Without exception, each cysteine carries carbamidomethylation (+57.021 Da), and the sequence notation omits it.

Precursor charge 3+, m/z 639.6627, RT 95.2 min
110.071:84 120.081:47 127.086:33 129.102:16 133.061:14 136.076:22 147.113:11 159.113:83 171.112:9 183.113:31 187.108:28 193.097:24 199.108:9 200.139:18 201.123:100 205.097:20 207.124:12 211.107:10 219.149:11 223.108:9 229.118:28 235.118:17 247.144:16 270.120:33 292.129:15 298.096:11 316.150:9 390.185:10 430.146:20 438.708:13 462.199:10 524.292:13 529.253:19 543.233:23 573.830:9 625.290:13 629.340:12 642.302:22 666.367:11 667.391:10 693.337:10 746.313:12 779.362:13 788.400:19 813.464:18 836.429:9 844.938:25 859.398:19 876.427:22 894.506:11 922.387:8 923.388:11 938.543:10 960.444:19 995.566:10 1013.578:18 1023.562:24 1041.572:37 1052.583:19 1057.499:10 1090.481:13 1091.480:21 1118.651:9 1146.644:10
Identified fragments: y1 +K (147.113) | y9 (1041.572) | b2 +GI (171.112) | b7 (779.362) | b7++ (390.185) | b8 +P (876.427) | b8++ (438.708) | y1-H2O (129.102) | y9-H2O (1023.562) | b8-NH3 (859.398) | b9-NH3 (960.444) | imm. Y (136.076)
Suggested sequence: GIDSSYRPTQKDVEPPK
How sure: long shot

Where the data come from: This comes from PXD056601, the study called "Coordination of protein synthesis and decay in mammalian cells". Taxonomy: Mus musculus. FASP digestion (TCEP reduction, iodoacetamide alkylation, trypsin/LysC), C18 StageTip desalting; nanoLC on 50 cm C18 column, 150 min gradient, Orbitrap Exploris 480, data-dependent HCD acquisition, label-free quantification. Protease for the digest: trypsin. The spectra come from Orbitrap Exploris 480, and fragmentation was by HCD.